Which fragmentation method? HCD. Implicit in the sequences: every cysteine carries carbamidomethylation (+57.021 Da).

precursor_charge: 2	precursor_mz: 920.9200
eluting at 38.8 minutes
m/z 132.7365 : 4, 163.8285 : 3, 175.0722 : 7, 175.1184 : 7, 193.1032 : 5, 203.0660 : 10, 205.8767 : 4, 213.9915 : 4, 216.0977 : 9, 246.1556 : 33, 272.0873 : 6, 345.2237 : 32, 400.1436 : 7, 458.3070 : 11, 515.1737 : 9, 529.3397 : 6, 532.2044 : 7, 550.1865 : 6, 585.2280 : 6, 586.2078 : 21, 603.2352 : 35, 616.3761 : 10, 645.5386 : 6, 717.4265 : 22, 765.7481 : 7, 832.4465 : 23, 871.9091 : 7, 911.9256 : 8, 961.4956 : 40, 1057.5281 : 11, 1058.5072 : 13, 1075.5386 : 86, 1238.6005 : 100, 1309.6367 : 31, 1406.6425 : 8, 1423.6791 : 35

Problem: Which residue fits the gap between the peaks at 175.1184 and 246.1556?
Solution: The spacing comes out at 71.0372. That corresponds to alanine (A), residue mass 71.0371.

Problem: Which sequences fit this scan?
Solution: DSSQNAYNEDTSALVAR
P(correct): 0.99
Other possibilities: -

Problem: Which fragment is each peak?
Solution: 175.0722 -> a2; 175.1184 -> y1; 203.0660 -> b2; 216.0977 -> SQ internal; 246.1556 -> y2; 272.0873 -> b3-18; 345.2237 -> y3; 400.1436 -> b4-18; 458.3070 -> y4; 515.1737 -> b5-17; 529.3397 -> y5; 532.2044 -> b5; 585.2280 -> b6-18; 586.2078 -> b6-17; 603.2352 -> b6; 616.3761 -> y6; 717.4265 -> y7; 832.4465 -> y8; 961.4956 -> y9; 1057.5281 -> y10-18; 1058.5072 -> y10-17; 1075.5386 -> y10; 1238.6005 -> y11; 1309.6367 -> y12; 1406.6425 -> y13-17; 1423.6791 -> y13